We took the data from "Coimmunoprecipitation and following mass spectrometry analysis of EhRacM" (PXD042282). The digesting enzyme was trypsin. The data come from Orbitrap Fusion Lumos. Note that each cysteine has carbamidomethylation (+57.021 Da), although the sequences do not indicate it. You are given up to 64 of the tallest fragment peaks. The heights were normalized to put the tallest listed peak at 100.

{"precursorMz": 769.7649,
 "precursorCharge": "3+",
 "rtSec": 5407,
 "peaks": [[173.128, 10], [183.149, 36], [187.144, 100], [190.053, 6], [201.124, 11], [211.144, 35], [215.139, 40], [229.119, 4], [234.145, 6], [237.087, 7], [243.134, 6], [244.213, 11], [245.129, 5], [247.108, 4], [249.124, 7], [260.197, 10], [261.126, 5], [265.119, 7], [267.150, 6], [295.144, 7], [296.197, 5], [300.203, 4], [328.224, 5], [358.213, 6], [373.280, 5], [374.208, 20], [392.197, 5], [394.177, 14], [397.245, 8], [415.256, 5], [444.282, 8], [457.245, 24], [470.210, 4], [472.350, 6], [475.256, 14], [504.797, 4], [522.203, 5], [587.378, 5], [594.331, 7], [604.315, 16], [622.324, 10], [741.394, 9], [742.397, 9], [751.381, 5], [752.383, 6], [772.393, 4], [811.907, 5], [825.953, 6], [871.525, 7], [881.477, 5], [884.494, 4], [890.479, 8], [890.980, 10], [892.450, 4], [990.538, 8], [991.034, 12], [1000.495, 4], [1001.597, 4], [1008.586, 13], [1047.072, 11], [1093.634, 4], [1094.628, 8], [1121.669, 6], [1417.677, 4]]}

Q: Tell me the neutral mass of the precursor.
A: 2306.273 Da, calculated as (m/z − 1.00728) × 3.

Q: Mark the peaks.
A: y2 = 260.20 | y3 = 373.28 | y3^2+ = 187.14 | y4 = 472.35 | y5 = 587.38 | y8 = 871.53 | y9 = 1008.59 | y9^2+ = 504.80 | y10 = 1121.67 | y15^2+ = 825.95 | y16^2+ = 890.48 | y18^2+ = 990.54 | y19^2+ = 1047.07 | b2 = 215.14 | b3 = 328.22 | b4 = 415.26 | y16-18^2+ = 881.48 | b4-18 = 397.25 | y16^2+ isotope = 890.98 | y18^2+ isotope = 991.03

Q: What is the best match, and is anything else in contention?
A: TILSIEADETLLHNAVDVLIK (high)

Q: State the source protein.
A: AP-1 complex subunit gamma (EHI_196890, C4LVA7), residues 292 to 312.

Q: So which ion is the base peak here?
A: The ion y3^2+ accounts for m/z 187.144: the last 3 residues (LIK), charge 2+.

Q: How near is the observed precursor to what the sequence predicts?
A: Calculation gives m/z 769.7651, hence an error of -0.2 ppm.